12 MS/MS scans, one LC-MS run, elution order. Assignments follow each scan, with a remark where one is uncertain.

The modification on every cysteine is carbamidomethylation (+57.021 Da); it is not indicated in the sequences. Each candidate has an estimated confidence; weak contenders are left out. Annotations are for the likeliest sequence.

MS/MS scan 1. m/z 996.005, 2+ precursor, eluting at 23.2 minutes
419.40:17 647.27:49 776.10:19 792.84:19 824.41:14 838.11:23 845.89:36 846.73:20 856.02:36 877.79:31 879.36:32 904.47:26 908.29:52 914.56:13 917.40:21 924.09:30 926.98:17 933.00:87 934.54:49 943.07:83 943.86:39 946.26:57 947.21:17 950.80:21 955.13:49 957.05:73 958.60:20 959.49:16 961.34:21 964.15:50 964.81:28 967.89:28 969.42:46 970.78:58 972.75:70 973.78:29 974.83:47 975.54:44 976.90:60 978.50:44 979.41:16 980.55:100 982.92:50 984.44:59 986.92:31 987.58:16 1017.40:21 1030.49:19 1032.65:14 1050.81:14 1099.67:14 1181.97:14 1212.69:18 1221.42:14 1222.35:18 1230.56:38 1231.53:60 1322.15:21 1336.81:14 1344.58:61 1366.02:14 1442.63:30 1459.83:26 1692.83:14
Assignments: 1344.58 y12+, 647.27 b6+, 1230.56 y11+, 879.36 b16++, 986.92 prec-H2O++, 924.09 y16++, 1459.83 y13+, 961.34 b9+, 1030.49 y9+, 1692.83 y15-NH3+
Top hit: SGHHIDNLSPSIVRDESK
Confidence: 0.99
Modifications: none | Formula: C83H135N27O30 | Intensity explained: 15%

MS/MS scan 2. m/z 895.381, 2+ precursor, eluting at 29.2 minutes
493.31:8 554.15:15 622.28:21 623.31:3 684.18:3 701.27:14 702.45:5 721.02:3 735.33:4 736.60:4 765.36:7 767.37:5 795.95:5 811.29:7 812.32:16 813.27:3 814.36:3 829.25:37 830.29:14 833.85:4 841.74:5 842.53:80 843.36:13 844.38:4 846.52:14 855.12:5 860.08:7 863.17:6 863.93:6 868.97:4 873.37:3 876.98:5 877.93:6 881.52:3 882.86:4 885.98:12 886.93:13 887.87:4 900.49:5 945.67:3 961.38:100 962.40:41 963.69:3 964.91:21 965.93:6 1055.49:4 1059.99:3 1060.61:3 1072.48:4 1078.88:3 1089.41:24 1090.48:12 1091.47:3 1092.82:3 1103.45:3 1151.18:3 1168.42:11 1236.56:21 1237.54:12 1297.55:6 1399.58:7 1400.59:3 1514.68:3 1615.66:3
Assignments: 961.38 y8+, 962.40 y8+ isotope, 829.25 b6+, 1089.41 y9+, 1236.56 y10+, 622.28 y5+, 812.32 b6-NH3+, 554.15 b4+, 830.29 b6+ isotope, 701.27 b5+, 1237.54 y10+ isotope, 1090.48 y9+ isotope, 1168.42 b9+, 493.31 y4+, 1399.58 y11+, 811.29 b6-H2O+, 1297.55 b10+, 702.45 b5+ isotope, 1055.49 b8+, 735.33 y6+, 1072.48 y9-NH3+, 623.31 y5+ isotope, 1400.59 y11+ isotope, 813.27 b6-NH3+ isotope, 1615.66 b13+, 684.18 b5-NH3+
Top hit: M[Oxidation]ENYFQPEIECASR
Confidence: 0.99
Modifications: oxidation on M1 | Formula: C75H112N20O27S2 | Intensity explained: 58%

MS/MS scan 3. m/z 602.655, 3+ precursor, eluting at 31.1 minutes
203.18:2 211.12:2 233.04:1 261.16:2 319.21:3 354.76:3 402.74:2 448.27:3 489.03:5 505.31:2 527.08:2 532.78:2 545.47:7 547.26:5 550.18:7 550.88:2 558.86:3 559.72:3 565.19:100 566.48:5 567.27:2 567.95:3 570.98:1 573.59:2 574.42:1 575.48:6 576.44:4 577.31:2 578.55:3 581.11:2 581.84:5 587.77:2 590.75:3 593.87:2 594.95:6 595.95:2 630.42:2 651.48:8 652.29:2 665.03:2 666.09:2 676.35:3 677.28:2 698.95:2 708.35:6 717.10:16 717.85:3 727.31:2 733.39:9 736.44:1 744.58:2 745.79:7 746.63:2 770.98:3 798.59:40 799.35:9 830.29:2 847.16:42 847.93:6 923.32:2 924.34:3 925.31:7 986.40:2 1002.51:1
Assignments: 565.19 y15+++, 847.16 y15++, 798.59 y14++, 717.10 y13++, 651.48 y12++, 545.47 y10++, 594.95 y11++, 547.26 y5+, 448.27 y4+, 319.21 y3+, 676.35 y6+
Top hit: IPYMLVIGDKEVESGR
Confidence: 0.99
Modifications: none | Formula: C80H132N20O25S | Intensity explained: 59%

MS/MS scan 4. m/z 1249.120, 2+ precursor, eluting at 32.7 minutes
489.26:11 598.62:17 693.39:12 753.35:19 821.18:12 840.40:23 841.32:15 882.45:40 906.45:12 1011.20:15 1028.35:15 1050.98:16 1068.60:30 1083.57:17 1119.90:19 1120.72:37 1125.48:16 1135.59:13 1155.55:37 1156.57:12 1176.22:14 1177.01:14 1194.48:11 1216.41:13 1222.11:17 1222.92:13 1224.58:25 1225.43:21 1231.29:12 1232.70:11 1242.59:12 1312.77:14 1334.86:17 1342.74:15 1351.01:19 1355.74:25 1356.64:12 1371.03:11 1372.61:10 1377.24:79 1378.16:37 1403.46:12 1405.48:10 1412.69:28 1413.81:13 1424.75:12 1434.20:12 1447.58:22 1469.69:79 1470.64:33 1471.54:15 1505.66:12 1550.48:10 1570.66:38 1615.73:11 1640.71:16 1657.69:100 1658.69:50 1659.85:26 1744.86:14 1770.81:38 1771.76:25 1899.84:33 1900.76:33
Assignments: 1657.69 y16+, 1469.69 y14+, 1658.69 y16+ isotope, 882.45 y7+, 1570.66 y15+, 1770.81 y17+, 1155.55 y10+, 1899.84 y18+, 1470.64 y14+ isotope, 1900.76 y18+ isotope, 1068.60 y9+ or b10-NH3+, 1412.69 y13+, 1771.76 y17+ isotope, 1224.58 y11-H2O+, 1355.74 y12+, 840.40 b7+, 1225.43 y11-H2O+ isotope, 753.35 y6+, 1125.48 b11-NH3+, 1640.71 y16-NH3+, 1342.74 b13+, 841.32 b7+ isotope, 1744.86 b17+, 1135.59 y21++, 1413.81 y13+ isotope, 1356.64 y12+ isotope, 1156.57 y10+ isotope, 1242.59 y11+, 1615.73 b16+, 489.26 y4+
Top hit: LNQEIEISTGGISSSVETYDNIK
Confidence: 0.99
Modifications: none | Formula: C106H173N27O42 | Intensity explained: 58%

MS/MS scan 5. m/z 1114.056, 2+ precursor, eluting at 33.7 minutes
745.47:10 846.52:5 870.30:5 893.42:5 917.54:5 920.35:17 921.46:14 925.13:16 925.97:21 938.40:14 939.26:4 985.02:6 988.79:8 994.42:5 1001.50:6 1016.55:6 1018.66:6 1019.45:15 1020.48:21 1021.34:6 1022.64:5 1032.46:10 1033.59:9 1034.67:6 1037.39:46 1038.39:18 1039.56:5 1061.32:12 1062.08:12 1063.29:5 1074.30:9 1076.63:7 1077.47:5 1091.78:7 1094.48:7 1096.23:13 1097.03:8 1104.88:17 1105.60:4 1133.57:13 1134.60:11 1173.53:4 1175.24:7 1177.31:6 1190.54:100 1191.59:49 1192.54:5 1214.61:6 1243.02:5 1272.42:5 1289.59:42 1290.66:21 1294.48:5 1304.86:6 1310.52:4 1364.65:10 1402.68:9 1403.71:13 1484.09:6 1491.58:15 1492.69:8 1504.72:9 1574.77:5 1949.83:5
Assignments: 1190.54 y12+, 1191.59 y12+ isotope, 1037.39 b10+, 1289.59 y13+, 1290.66 y13+ isotope, 1038.39 b10+ isotope, 1104.88 prec-H2O++, 920.35 b9-H2O+, 925.13 y18-H2O++, 1019.45 b10-H2O+, 938.40 b9+, 1133.57 y11+, 1134.60 y11+ isotope, 745.47 y7+, 1032.46 y10+, 1402.68 y14+, 1094.48 b11+, 846.52 y8+, 1574.77 y16+, 1949.83 b20-H2O+, 917.54 y9+, 1310.52 b13+, 939.26 b9+ isotope, 1173.53 y12-NH3+
Top hit: SGESYEATLVGTDATSDVALLK
Confidence: 0.90
Modifications: none | Formula: C95H155N23O38 | Intensity explained: 58%

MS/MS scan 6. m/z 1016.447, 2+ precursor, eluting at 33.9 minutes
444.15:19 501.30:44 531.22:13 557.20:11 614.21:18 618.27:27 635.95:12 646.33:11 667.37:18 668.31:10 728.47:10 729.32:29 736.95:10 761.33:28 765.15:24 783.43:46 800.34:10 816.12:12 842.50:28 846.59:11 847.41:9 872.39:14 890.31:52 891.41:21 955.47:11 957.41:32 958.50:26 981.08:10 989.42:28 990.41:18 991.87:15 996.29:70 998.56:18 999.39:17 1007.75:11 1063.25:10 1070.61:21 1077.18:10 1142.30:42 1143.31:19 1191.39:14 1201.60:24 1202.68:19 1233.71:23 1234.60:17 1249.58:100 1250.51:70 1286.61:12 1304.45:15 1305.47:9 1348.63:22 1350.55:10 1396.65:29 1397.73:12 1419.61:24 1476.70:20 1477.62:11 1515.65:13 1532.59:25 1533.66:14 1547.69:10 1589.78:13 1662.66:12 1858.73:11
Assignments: 1249.58 y10+, 1250.51 y10+ isotope, 890.31 y7+, 783.43 b6+, 1142.30 b9+, 1396.65 y11+, 989.42 y8+, 761.33 y6+, 765.15 b6-H2O+, 891.41 y7+ isotope, 1143.31 b9+ isotope, 990.41 y8+ isotope, 872.39 y7-H2O+, 531.22 y4+, 1397.73 y11+ isotope
Top hit: EFEDDFPYVETEDQLR
Confidence: 0.90
Modifications: none | Formula: C90H126N20O34 | Intensity explained: 38%

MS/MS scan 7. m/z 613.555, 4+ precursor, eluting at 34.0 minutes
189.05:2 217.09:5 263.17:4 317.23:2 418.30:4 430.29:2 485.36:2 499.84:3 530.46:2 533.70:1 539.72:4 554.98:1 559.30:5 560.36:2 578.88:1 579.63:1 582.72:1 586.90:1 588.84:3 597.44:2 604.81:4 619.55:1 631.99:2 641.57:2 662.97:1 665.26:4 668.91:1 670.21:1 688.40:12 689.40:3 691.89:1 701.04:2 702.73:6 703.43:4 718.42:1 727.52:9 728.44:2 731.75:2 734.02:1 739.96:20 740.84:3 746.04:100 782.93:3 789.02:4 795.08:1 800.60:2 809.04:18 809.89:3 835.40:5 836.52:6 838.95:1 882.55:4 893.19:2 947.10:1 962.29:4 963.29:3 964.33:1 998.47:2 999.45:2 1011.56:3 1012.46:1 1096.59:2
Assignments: 746.04 y19+++, 739.96 y19-H2O+++, 809.04 b14++, 688.40 y6+, 727.52 b13++, 836.52 y14++, 835.40 y7+, 559.30 y5+, 217.09 b2+, 418.30 y7++, 882.55 b15++, 689.40 y6+ isotope, 1011.56 b17++, 499.84 y8++, 430.29 y4+, 998.47 y8+, 893.19 y15++, 999.45 y8+ isotope, 560.36 y5+ isotope
Top hit: SEELAHLSDKDVEYFEELGLK
Confidence: 0.99
Modifications: none | Formula: C109H167N25O39 | Intensity explained: 69%

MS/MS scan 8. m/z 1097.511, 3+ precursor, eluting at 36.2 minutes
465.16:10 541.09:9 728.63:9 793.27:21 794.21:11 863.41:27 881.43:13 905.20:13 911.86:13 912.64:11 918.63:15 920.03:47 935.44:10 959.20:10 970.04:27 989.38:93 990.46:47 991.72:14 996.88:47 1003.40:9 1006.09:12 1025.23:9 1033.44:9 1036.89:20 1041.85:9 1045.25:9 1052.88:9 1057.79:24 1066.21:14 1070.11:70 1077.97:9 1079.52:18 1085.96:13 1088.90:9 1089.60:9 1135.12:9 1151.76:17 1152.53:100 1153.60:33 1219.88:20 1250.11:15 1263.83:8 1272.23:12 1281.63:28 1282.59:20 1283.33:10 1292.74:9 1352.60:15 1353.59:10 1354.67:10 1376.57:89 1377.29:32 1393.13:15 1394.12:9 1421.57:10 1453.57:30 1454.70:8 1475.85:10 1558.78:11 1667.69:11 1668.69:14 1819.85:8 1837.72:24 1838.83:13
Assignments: 1152.53 y10+, 989.38 y9+, 1070.11 b20++, 990.46 y9+ isotope, 1153.60 y10+ isotope, 1453.57 y13+, 1281.63 y11+, 970.04 b18++, 1837.72 b17+, 793.27 y7+, 1282.59 y11+ isotope, 1036.89 y19++, 1151.76 b21++, 1352.60 y12+, 1393.13 b26++, 1838.83 b17+ isotope, 1272.23 y24++, 1558.78 b29++, 794.21 y7+ isotope, 1667.69 b15+, 1421.57 b13+, 935.44 y17++, 1353.59 y12+ isotope, 1033.44 b9+, 1454.70 y13+ isotope, 1819.85 b17-H2O+
Top hit: YIVENEGLDGEAMM[Oxidation]VGITAEYPVSLSDDTR
Confidence: 0.80
Lower-ranked matches: YIVENEGLDGEAM[Oxidation]MVGITAEYPVSLSDDTR (0.10)
Localization is not certain.

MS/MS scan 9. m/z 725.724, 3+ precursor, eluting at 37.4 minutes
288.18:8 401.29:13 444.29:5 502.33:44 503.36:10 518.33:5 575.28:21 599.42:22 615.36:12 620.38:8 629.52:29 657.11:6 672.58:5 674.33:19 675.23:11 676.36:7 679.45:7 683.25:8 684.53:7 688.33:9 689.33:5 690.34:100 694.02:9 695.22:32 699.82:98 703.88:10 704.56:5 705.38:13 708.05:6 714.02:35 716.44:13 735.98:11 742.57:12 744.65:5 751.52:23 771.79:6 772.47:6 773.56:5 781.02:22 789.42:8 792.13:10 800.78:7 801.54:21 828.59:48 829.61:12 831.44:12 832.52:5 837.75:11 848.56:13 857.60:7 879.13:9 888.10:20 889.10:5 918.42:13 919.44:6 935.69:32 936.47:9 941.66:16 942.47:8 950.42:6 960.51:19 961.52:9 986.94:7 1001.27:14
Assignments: 828.59 b15-H2O++, 502.33 y4+, 935.69 b17-H2O++, 629.52 y11++, 751.52 y13++, 599.42 b11-H2O++, 781.02 b14++, 575.28 b5+, 888.10 b16++, 960.51 y8+, 674.33 b6+, 941.66 y17-H2O++, 1001.27 b18++, 401.29 y3+, 716.44 y6+, 848.56 y15-H2O++, 918.42 b8+, 615.36 y5+, 831.44 y7+, 675.23 b6+ isotope, 503.36 y4+ isotope, 879.13 b16-H2O++, 694.02 y12++, 961.52 y8+ isotope, 288.18 y2+, 789.42 b7+, 857.60 y15++, 950.42 y17++, 771.79 b14-H2O++, 919.44 b8+ isotope, 832.52 y7+ isotope, 444.29 b4-H2O+
Top hit: FQSVLVDEPTVEDTITILR
Confidence: 0.99
Modifications: none | Formula: C97H159N23O33 | Intensity explained: 50%

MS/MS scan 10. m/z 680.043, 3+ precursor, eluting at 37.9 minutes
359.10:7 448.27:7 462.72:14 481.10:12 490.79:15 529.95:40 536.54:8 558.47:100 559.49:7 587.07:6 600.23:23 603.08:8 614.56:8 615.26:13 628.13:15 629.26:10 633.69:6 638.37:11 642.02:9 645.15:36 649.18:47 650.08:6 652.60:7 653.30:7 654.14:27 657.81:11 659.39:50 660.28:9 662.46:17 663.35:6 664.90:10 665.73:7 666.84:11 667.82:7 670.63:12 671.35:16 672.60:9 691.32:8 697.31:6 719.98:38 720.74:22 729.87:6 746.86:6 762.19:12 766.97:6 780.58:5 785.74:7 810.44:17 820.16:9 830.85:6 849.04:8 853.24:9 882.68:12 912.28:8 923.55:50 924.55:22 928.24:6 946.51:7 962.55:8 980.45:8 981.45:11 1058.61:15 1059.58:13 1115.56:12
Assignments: 558.47 y10++, 923.55 b8+, 529.95 y9++, 719.98 y13++, 600.23 b5+, 924.55 b8+ isotope, 662.46 y12-H2O++, 810.44 b7+, 671.35 y12++, 490.79 b9++, 1058.61 y9+, 1059.58 y9+ isotope, 615.26 y11++, 1115.56 y10+, 962.55 b9-H2O+, 980.45 b9+, 946.51 b17++, 697.31 b6+
Top hit: IEDIEPLIGPPIEQVFTK
Confidence: 0.90
Modifications: none | Formula: C95H152N20O29 | Intensity explained: 44%

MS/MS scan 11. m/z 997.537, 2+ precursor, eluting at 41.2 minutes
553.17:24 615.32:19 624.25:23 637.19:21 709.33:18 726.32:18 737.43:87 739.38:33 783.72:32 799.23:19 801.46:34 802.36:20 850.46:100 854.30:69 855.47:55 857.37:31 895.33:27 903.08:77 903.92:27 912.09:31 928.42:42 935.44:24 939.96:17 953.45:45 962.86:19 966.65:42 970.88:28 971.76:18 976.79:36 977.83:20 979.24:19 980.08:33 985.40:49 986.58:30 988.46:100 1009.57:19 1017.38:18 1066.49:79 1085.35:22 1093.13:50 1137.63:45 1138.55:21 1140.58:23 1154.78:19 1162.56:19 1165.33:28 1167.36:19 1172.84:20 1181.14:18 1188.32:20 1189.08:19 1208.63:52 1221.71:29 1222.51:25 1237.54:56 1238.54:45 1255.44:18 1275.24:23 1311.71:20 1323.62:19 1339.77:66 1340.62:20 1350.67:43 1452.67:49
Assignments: 988.46 prec-H2O++, 1066.49 y10+, 854.30 y8+, 1339.77 y13+, 1208.63 y12+, 1452.67 y14+, 953.45 y9+, 1137.63 y11+, 928.42 b9+, 739.38 y7+, 783.72 y15++, 857.37 b8+, 935.44 y9-H2O+, 553.17 y5+, 1140.58 b11+, 1138.55 y11+ isotope, 1340.62 y13+ isotope
Top hit: EALDIIMAALVDADHGVIK
Confidence: 0.99
Modifications: none | Formula: C88H148N22O28S | Intensity explained: 34%

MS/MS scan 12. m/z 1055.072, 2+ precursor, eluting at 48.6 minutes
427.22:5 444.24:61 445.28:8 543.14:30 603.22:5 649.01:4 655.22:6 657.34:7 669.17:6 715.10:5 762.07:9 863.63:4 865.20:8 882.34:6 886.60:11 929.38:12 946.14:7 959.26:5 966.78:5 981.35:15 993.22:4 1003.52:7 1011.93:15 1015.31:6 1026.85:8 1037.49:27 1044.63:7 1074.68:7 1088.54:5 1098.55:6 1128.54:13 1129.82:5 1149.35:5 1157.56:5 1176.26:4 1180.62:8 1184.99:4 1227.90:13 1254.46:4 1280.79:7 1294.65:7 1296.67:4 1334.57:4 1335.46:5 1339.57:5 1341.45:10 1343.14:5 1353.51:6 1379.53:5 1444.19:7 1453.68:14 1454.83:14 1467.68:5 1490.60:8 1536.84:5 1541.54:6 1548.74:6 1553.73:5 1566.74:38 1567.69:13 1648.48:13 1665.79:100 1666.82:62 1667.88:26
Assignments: 1665.79 b15+, 1666.82 b15+ isotope, 444.24 y4+, 1566.74 b14+, 543.14 y5+, 981.35 b9+, 1454.83 y13+, 1453.68 b13+, 1567.69 b14+ isotope, 1128.54 y10+, 1341.45 y12+, 445.28 y4+ isotope, 865.20 b8-NH3+, 655.22 b6+, 1548.74 b14-H2O+, 882.34 b8+
Top hit: EIIVEAINVDEDLIVPEAK
Confidence: 0.90
Modifications: none | Formula: C94H157N21O33 | Intensity explained: 53%

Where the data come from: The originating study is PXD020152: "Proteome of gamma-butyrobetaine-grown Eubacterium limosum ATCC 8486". The sample derives from Eubacterium limosum. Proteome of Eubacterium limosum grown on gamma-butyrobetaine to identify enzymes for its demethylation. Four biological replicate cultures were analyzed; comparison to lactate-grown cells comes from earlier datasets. Sample conditions: strain: ATCC 8486; genome: CP019962.1; material: cells; treatment: gamma-butyrobetaine as growth substrate; dose: 50 mM; medium: defined anaerobic low salt medium. The protease here was trypsin. Instrument: Orbitrap Fusion. Fragment tolerance: 0.5 m/z.